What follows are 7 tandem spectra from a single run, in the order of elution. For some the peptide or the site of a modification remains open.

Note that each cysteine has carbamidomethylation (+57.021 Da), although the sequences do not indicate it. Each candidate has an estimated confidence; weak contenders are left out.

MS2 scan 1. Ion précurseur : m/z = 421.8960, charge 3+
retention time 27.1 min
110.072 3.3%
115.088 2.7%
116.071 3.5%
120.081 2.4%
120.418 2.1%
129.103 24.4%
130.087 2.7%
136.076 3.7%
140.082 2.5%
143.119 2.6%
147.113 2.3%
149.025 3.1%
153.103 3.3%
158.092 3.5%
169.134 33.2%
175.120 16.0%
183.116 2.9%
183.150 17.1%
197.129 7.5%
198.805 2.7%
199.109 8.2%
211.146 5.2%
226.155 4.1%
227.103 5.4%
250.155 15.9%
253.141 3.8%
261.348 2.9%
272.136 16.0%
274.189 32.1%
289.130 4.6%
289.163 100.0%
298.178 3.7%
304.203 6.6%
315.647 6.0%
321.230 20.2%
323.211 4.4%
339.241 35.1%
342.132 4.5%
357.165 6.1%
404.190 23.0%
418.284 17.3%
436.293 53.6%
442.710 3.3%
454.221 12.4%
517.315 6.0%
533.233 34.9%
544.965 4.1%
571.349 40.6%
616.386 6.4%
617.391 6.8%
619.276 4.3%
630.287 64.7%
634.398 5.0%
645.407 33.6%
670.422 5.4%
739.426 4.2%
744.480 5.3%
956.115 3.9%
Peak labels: y1 +R at 175.120; y2 +N at 289.163; y3 +D at 404.190; y4 +E at 533.233; y5 +P at 630.287; y5^2 at 315.647; b2 +KP at 226.155; b3 +L at 339.241; b4 +P at 436.293; b6 +PT at 634.398; y1-17 at 158.092; y2-17 at 272.136; y6-18^2 at 357.165; y8-18^2 at 454.221; b3-18 at 321.230; b4-18 at 418.284; b6-18 at 616.386; int(PL-28) at 183.150; int(PT) at 199.109; int(PL) at 211.146; int(PE) at 227.103; int(PED) at 342.132
Rank 1: KPLPPTPEDNR (prob. 99%)
Mods: none; Bond coverage: 8 of 10

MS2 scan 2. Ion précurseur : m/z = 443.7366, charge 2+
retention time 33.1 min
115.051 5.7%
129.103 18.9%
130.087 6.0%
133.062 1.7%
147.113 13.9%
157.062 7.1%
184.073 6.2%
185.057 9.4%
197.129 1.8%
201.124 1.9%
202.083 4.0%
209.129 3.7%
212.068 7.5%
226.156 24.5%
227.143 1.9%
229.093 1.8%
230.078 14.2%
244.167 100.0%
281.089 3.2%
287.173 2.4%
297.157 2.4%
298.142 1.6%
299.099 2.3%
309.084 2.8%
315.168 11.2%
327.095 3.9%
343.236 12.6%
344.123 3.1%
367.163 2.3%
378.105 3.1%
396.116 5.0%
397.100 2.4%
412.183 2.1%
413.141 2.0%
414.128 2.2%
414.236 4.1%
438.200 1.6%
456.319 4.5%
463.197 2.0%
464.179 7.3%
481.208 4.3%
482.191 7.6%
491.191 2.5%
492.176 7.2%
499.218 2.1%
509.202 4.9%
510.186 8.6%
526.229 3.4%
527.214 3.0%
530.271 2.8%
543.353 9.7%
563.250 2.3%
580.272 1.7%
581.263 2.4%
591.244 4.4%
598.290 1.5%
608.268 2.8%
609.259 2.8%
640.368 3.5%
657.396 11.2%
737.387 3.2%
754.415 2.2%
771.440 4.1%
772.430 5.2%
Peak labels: y1 +K at 147.113; y2 +P at 244.167; y3 +V at 343.236; y4 +L at 456.319; y5 +S at 543.353; y6 +N at 657.396; y7 +N at 771.440; b2 +N(+0.98)N at 230.078; b3 +N at 344.123; y1-18 at 129.103; y1-17 at 130.087; y2-18 at 226.156; y2-17 at 227.143; y6-17 at 640.368; y7-17 at 754.415; b2-18 at 212.068; b3-17 at 327.095; b4-18 at 413.141; b4-17 at 414.128; b5-18 at 526.229; b5-17 at 527.214; a2 at 202.083; int(VP) at 197.129; int(SL) at 201.124; int(NN) at 229.093; int(NSL-18) at 297.157; int(NSL) at 315.168; int(NSLV) at 414.236
Rank 1: N(+0.98)NNSLVPK (prob. 60%) or NN(+0.98)NSLVPK (prob. 40%)

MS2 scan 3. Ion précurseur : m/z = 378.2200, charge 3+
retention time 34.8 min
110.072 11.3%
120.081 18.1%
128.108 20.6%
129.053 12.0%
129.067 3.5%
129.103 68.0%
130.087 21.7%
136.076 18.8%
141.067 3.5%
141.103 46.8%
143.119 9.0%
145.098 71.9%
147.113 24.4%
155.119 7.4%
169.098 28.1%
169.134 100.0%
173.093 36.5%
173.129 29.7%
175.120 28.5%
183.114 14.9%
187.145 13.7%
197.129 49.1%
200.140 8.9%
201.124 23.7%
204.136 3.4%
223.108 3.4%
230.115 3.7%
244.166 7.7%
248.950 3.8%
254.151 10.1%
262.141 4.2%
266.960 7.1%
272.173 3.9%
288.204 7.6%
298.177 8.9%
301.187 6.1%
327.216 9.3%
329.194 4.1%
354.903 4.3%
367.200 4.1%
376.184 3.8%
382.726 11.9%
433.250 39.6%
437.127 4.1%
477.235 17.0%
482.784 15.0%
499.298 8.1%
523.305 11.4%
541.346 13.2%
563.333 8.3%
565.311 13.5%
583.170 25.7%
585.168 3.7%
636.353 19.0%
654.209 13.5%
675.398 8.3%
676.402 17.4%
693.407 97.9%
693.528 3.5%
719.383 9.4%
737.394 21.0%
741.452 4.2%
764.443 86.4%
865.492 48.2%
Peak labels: y1 +K at 147.113; y2 +G at 204.136; y3 +Y at 367.200; y4 +R at 523.305; y6 +GL at 693.407; y7 +A at 764.443; y7^2 at 382.726; y8 +T at 865.492; y8^2 at 433.250; y9^2 +V at 482.784; b2 +AP at 169.098; y1-18 at 129.103; y1-17 at 130.087; a2 at 141.103; int(TAG) at 230.115; int(PVT) at 298.177; int(GLR) at 327.216; Y immonium at 136.076
Rank 1: APVTAGLRYGK (prob. 90%)
Mods: none; Bond coverage: 8 of 10

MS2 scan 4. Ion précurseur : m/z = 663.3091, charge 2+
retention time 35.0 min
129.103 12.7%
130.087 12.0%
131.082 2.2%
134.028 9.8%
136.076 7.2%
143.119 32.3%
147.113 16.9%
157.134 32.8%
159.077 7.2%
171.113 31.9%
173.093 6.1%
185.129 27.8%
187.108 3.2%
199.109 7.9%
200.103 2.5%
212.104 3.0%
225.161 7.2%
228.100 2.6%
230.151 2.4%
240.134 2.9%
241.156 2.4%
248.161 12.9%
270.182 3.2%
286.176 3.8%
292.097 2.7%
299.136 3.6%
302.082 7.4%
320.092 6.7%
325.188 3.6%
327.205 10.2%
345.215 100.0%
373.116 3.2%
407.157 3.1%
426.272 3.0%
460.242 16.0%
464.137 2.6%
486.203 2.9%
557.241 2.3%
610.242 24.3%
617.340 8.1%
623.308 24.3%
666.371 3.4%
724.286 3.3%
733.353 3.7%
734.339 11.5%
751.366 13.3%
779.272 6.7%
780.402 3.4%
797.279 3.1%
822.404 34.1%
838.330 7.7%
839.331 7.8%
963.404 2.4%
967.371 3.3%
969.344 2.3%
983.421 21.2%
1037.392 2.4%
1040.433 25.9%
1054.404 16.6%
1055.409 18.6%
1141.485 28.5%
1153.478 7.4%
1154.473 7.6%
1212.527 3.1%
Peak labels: y1 +K at 147.113; y2 +T at 248.161; y3 +P at 345.215; y4 +D at 460.242; y5 +Y at 623.308; y8 +CAQ(+0.98) at 983.421; y9 +G at 1040.433; y10 +T at 1141.485; y11 +A at 1212.527; b2 +LA at 185.129; b3 +T at 286.176; y1-18 at 129.103; y1-17 at 130.087; y2-18 at 230.151; y3-18 at 327.205; y6-18 at 734.339; b4-18 at 325.188; a2 at 157.134; int(TG-28) at 131.082; int(TG) at 159.077; int(PT-28) at 171.113; int(AT) at 173.093; int(PT) at 199.109; Y immonium at 136.076
Rank 1: LATGCAQ(+0.98)YDPTK (prob. 99%)
Mods: deamidation on Q7; Bond coverage: 9 of 11

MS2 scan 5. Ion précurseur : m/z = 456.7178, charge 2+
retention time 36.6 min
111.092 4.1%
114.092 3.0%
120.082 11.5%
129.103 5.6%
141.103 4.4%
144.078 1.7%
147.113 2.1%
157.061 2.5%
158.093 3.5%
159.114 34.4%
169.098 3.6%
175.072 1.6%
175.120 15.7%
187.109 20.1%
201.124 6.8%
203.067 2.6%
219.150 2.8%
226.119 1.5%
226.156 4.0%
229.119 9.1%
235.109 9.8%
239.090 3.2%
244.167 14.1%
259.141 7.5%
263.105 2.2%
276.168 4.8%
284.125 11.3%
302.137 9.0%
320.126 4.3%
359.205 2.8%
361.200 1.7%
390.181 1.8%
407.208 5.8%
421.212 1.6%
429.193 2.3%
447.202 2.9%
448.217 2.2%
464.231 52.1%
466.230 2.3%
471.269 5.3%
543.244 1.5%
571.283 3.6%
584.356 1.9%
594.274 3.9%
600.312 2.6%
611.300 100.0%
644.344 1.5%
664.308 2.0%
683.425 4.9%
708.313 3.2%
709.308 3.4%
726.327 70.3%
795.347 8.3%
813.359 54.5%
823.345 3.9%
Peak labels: y1 +R at 175.120; y2 +T at 276.168; y3 +M at 407.208; y4 +G at 464.231; y5 +F at 611.300; y6 +D at 726.327; y7 +S at 813.359; b2 +VS at 187.109; b3 +D at 302.137; y1-17 at 158.093; y2-17 at 259.141; y3-17 at 390.181; y4-17 at 447.202; y5-17 at 594.274; y6-18 at 708.313; y7-18 at 795.347; b2-18 at 169.098; b3-18 at 284.125; a2 at 159.114; int(SD-28) at 175.072; int(SD) at 203.067; int(DF-28) at 235.109; int(DF) at 263.105; int(DFG) at 320.126; F immonium at 120.082
Rank 1: VSDFGMTR (prob. 99%)
Mods: none; Bond coverage: 7 of 7

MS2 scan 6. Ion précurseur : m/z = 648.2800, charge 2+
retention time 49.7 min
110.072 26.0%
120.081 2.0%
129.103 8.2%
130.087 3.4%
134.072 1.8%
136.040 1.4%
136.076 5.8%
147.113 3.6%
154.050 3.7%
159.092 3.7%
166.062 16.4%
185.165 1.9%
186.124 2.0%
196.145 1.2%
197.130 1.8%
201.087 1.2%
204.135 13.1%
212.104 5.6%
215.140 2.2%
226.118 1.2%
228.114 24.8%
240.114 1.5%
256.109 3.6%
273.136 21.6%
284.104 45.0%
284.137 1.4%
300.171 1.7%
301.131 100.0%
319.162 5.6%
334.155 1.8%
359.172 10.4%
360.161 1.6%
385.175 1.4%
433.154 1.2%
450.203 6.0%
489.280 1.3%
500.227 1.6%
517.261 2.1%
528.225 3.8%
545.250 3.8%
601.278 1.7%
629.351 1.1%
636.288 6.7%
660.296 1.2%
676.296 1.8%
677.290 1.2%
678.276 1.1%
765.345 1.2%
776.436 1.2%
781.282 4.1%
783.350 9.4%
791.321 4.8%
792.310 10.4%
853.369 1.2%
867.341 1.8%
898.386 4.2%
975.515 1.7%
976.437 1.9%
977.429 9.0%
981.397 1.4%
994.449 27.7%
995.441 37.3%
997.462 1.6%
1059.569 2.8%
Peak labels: y1 +K at 147.113; y2 +G at 204.135; y3 +D at 319.162; y4 +M at 450.203; y5 +W at 636.288; y6 +F at 783.350; y7 +N(+0.98) at 898.386; y8 +P at 995.441; b2 +YH at 301.131; y1-18 at 129.103; y1-17 at 130.087; y2-18 at 186.124; y6-18 at 765.345; y8-18 at 977.429; a2 at 273.136; int(FW) at 334.155; int(WMD) at 433.154; int(PN(+0.98)FWMD) at 792.310; H immonium at 110.072; F immonium at 120.081; Y immonium at 136.076; W immonium at 159.092
Rank 1: YHPN(+0.98)FWMDGK (prob. 99%)
Mods: deamidation on N4; Bond coverage: 8 of 9

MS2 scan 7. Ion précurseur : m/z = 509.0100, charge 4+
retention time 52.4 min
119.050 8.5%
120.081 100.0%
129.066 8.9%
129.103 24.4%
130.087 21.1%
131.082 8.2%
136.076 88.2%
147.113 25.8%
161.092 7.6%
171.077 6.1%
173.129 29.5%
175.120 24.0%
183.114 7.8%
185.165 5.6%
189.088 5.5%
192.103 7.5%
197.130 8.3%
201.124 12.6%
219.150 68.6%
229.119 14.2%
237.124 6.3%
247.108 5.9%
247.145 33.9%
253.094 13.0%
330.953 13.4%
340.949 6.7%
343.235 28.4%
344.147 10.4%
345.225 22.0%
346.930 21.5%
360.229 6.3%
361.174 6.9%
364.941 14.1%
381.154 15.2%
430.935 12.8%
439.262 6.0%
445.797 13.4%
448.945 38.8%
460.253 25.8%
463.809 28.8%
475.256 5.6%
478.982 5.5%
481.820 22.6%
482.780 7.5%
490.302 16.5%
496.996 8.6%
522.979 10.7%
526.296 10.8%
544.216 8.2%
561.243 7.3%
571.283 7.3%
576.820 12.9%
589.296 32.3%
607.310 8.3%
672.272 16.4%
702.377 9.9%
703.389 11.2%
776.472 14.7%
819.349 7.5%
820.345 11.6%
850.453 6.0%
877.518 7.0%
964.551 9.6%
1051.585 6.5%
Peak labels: y1 +K at 147.113; y3 +PV at 343.235; y4 +F at 490.302; y7 +GTK at 776.472; y8 +T at 877.518; y8^2 at 439.262; y9 +S at 964.551; y9^2 at 482.780; y10 +S at 1051.585; y10^2 at 526.296; y11^2 +T at 576.820; b2 +FV at 247.145; b3 +L at 360.229; b4 +D at 475.256; y1-18 at 129.103; y1-17 at 130.087; a2 at 219.150; int(TS-28) at 161.092; int(TS-18) at 171.077; int(TS) at 189.088; int(PV) at 197.130; int(LD-28) at 201.124; int(LD) at 229.119; int(LDD) at 344.147; F immonium at 120.081; Y immonium at 136.076
Rank 1: FVLDDQYTSSTGTKFPVK (prob. 90%)
Mods: none; Bond coverage: 11 of 17

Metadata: Species sampled: Homo sapiens. Enzyme: trypsin. MS2 fragmentation method: HCD.